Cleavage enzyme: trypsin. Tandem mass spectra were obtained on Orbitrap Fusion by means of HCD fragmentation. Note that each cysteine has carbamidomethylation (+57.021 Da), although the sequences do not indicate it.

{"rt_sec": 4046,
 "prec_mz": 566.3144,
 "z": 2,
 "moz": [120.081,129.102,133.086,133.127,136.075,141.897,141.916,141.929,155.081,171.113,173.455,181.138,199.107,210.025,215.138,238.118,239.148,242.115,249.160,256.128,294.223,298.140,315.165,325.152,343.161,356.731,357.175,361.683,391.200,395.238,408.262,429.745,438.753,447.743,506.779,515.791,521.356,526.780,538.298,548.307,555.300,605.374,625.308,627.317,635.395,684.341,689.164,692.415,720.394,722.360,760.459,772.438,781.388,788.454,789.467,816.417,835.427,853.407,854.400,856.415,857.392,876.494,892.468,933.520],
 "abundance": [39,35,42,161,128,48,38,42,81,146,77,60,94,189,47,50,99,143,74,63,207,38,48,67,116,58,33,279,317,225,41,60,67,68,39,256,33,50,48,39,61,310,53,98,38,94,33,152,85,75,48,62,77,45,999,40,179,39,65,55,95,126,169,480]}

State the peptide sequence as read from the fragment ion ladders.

The uncharged mass of the precursor at m/z 566.3144 (2+) is 1130.614 Da.

Here is the y series, read from the C-terminus and starting from water plus a proton (19.018):
y1 181.138: +162.120 = R(+6.02)
y3 408.262: +227.124 = possibly A + R, or L/I + N, or Q + V (order not shown)
y4 521.356: +113.094 = L/I
y5 635.395: +114.039 = N
y6 692.415: +57.020 = G
y7 789.467: +97.052 = P
y8 876.494: +87.027 = S
y9 933.520: +57.026 = G
From the final y ion to the whole peptide (MH+): 198.10 = possibly P + T (order not shown)

b ions: N-terminus first, starting mass one proton (1.007):
b2 199.107: +198.100 = possibly P + T (order not shown)
b3 256.128: +57.021 = G
b4 343.161: +87.033 = S

What the steps support is <gap 198.100>GSPGNL<gap 227.124>R[Label:13C(6)]; they leave the rest open. Each L may be isoleucine.

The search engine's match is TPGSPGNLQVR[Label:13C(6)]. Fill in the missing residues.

The gap of 198.100 is TP, calculated 198.100.
The gap of 227.124 is QV, calculated 227.127.
Calculated mass 1130.614 Da; observed 1130.614 Da.

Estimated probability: 0.99
Marked peaks: 789.47 y7, 933.52 y9, 515.79 y10^2, 395.24 y7^2, 692.42 y6, 171.11 a2, 242.12 internal-PGS, 876.49 y8, 343.16 b4, 199.11 b2, 155.08 internal-PG, 325.15 b4-18, 438.75 y8^2, 256.13 b3, 772.44 y7-17, 429.75 y8-18^2, 181.14 y1, 238.12 b3-18, 315.17 a4, 408.26 y3, 506.78 y10-18^2, 635.40 y5, 521.36 y4